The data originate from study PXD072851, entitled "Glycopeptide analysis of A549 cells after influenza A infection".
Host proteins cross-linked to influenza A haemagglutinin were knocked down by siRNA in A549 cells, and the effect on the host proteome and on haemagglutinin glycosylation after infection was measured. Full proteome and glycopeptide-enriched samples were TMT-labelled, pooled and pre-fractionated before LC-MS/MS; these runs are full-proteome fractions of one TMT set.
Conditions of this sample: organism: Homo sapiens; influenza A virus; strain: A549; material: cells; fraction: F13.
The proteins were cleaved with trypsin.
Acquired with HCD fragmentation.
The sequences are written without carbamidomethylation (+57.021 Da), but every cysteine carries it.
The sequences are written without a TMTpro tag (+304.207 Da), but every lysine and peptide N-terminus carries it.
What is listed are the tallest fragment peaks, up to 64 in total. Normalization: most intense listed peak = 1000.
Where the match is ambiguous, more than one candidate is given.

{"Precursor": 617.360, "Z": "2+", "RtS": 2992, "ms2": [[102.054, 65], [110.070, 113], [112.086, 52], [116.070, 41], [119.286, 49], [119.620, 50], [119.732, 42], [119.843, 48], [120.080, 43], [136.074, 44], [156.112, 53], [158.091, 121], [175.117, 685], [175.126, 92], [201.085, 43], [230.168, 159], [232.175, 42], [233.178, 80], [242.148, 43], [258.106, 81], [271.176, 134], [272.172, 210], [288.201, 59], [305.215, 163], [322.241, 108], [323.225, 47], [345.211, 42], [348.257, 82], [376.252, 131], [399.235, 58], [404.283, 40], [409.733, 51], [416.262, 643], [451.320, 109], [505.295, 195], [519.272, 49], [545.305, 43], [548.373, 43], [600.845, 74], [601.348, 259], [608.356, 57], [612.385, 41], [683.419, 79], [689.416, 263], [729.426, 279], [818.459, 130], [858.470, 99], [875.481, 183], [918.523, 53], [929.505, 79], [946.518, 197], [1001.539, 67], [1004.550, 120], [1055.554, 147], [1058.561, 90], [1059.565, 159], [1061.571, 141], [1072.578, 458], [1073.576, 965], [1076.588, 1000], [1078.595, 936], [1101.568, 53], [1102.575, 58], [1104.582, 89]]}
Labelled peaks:
y1	175.117
y2	288.201
y4	416.262
y5	545.305
y7	729.426
y8	858.470
b1	376.252
b2	505.295
b4	689.416
b5	818.459
b6	875.481
b7	946.518
y1-NH3	158.091
y2-NH3	271.176
y4-NH3	399.235
a1	348.257
a7	918.523
p-H2O++	608.356
internal GAL	242.148
internal AEG	258.106
imm. E	102.054
imm. R-NH3	112.086
tag ion	305.215
Assignment: AELAEGALR
Conf.: 99%
Modifications: only the fixed ones
Molecular formula: C47[13C]7H93N13[15N]2O17
Calculated mass: 1232.7049 Da
Cleavages seen: 7 of 8
Organism: Homo sapiens
Observed mass: 1232.705 Da
Stretches of unproven order: L3-A4